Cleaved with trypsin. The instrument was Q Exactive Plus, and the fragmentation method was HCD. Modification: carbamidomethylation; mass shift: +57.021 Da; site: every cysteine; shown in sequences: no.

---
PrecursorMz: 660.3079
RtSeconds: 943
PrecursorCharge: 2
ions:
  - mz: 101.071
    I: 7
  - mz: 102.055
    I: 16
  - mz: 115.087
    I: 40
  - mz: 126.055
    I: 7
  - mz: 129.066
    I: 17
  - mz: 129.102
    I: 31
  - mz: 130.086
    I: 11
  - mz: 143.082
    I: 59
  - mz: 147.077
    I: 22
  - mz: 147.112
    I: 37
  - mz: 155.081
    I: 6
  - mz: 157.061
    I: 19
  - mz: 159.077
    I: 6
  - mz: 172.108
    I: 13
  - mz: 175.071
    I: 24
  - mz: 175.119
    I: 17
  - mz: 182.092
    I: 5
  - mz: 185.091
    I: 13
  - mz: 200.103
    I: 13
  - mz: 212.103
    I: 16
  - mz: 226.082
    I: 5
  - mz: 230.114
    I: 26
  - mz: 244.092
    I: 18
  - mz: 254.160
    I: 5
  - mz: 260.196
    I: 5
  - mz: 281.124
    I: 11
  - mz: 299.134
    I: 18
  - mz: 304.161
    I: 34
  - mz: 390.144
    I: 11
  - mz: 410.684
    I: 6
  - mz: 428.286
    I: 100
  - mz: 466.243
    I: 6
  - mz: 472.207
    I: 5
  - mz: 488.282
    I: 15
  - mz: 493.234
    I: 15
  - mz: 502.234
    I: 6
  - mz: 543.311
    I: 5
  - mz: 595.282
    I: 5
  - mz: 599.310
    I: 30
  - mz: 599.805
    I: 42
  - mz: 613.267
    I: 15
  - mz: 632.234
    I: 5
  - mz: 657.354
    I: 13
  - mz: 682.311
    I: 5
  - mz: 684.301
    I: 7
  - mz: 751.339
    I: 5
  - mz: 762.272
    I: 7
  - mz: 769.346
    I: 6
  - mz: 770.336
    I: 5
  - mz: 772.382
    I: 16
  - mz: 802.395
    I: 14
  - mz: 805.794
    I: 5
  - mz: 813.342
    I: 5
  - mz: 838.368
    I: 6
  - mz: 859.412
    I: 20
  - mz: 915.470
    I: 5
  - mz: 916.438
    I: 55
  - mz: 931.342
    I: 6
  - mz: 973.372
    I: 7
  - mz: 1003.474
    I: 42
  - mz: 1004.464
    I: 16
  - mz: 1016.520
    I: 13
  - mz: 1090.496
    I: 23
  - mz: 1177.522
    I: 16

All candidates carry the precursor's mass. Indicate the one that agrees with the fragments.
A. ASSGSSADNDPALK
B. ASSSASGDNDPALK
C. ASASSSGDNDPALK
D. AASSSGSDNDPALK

Choice D, AASSSGSDNDPALK.

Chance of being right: 99%
Fragment matches: 428.286 y4+, 143.082 b2+, 916.438 y9+, 1003.474 y10+, 115.087 a2+, 147.112 y1+, 129.102 y1-H2O+, 230.114 b3+, 175.071 int SS, 1090.496 y11+, 147.077 int SS-CO, 859.412 y8+, 157.061 int SS-H2O, 299.134 b4-H2O+, 772.382 y7+, 212.103 b3-H2O+, 1177.522 y12+, 493.234 y10-H2O++, 657.354 y6+, 130.086 y1-NH3+, 502.234 y10++, 159.077 int AS, 260.196 y2+, 543.311 y5+